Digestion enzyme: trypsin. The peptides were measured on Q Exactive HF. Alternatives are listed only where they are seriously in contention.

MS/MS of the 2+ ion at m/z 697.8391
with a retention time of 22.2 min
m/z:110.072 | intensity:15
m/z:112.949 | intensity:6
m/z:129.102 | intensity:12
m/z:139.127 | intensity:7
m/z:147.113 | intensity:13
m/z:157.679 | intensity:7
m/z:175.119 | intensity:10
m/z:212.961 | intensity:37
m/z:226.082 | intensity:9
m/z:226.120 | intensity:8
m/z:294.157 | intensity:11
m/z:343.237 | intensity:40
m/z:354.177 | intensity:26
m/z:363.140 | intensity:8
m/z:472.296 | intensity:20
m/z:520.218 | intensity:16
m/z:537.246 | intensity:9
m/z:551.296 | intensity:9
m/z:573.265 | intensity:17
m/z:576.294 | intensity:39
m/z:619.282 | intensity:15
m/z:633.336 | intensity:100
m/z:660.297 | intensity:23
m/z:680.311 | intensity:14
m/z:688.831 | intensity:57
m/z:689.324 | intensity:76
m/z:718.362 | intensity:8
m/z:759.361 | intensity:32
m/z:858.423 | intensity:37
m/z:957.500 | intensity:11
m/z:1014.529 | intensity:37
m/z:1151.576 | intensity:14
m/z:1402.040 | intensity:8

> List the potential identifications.
QDHGVVVSGPRED, very high, 99%

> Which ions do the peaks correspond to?
- 110.07: Imm-H
- 226.08: b(2)-H2O
- 294.16: int HGV
- 363.14: b(3)-H2O
- 520.22: b(5)-NH3
- 537.25: b(5)
- 573.27: y(5)
- 576.29: y(11)(2+)
- 619.28: b(6)-NH3
- 660.30: y(6)
- 688.83: precursor-H2O(2+)
- 689.32: precursor-NH3(2+)
- 718.36: b(7)-NH3
- 759.36: y(7)
- 858.42: y(8)
- 957.50: y(9)
- 1014.53: y(10)
- 1151.58: y(11)